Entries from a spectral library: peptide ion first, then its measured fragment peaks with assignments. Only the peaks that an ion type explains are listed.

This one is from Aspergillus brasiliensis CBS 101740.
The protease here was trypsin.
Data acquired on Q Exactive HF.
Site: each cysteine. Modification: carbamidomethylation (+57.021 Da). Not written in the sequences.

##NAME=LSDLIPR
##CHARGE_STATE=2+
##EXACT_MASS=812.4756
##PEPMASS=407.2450
No.,Ion m/z,rel. int.,Annotation
1,70.066,116,imm P
2,86.097,1000,imm L/I
3,173.128,248,a2+
4,175.119,111,y1+
5,201.123,91,b2+
6,255.145,118,y2-NH3+
7,272.172,99,y2+
8,298.142,71,b3-H2O+
9,316.150,80,b3+
10,385.255,105,y3+
11,498.337,226,y4+
12,613.367,198,y5+
13,700.391,100,y6+
//
Confidence: 99%

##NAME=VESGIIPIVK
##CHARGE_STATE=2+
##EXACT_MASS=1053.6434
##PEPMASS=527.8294
No.,Ion m/z,rel. int.,Annotation
1,84.045,121,imm E-H2O
2,84.081,229,imm K-NH3
3,86.097,916,imm L/I
4,102.055,196,imm E
5,129.103,403,y1-H2O+
6,147.112,177,y1+
7,201.123,1000,a2+
8,211.143,177,IP internal
9,229.118,504,b2+
10,246.180,201,y2+
11,258.143,196,SGI internal
12,310.211,143,PIV internal
13,456.318,840,y4+
14,569.400,165,y5+
15,826.544,331,y8+
//
Confidence: 99%

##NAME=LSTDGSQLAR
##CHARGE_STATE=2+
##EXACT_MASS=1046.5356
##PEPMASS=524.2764
No.,Ion m/z,rel. int.,Annotation
1,74.061,171,imm T
2,84.045,114,imm Q-NH3
3,86.097,1000,imm L/I
4,101.071,148,imm Q
5,173.128,264,a2+
6,175.119,212,y1+
7,183.112,79,b2-H2O+
8,201.123,282,b2+
9,246.156,135,y2+
10,359.237,85,y3+
11,574.328,73,y5+
12,631.352,500,y6+
13,746.377,274,y7+
14,847.427,292,y8+
15,934.452,209,y9+
//
Confidence: 99%

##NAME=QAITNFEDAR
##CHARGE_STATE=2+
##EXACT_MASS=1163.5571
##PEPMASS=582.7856
No.,Ion m/z,rel. int.,Annotation
1,86.097,1000,imm L/I
2,102.056,243,imm E
3,120.081,325,imm F
4,175.119,573,y1+
5,182.092,434,b2-H2O+
6,200.103,453,b2+
7,246.156,818,y2+
8,637.295,289,y5+
9,852.379,731,y7+
10,965.472,447,y8+
//
Confidence: 99%

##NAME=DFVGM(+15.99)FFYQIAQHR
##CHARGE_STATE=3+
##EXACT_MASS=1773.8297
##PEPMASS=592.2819
No.,Ion m/z,rel. int.,Annotation
1,136.075,117,imm Y
2,175.118,181,y1+
3,205.064,148,GM(+15.99) internal
4,235.107,1000,a2+
5,263.103,323,b2+
6,312.177,190,y2+
7,352.131,83,GM(+15.99)F internal
8,440.236,116,y3+
9,511.274,346,y4+
10,605.303,108,y9++
11,624.357,257,y5+
12,752.408,296,y6+
13,915.478,376,y7+
14,1062.553,181,y8+
15,1209.605,157,y9+
//
Confidence: 99%

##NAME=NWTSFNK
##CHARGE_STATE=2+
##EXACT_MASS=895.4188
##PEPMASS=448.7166
No.,Ion m/z,rel. int.,Annotation
1,74.061,52,imm T
2,84.081,320,imm K-NH3
3,87.056,350,a1+
4,120.081,362,imm F
5,129.102,800,y1-H2O+
6,130.086,164,y1-NH3+
7,147.113,308,y1+
8,159.091,597,imm W
9,189.087,131,TS internal
10,207.113,109,SF-CO internal
11,235.107,117,SF internal
12,243.144,73,y2-H2O+
13,244.127,237,y2-NH3+
14,261.155,551,y2+
15,262.118,79,FN internal
16,273.134,1000,a2+
17,283.120,96,b2-H2O+
18,284.104,240,b2-NH3+
19,301.130,163,b2+
20,383.181,88,y6-NH3++
21,408.225,220,y3+
22,495.257,460,y4+
23,596.303,598,y5+
//
Confidence: 99%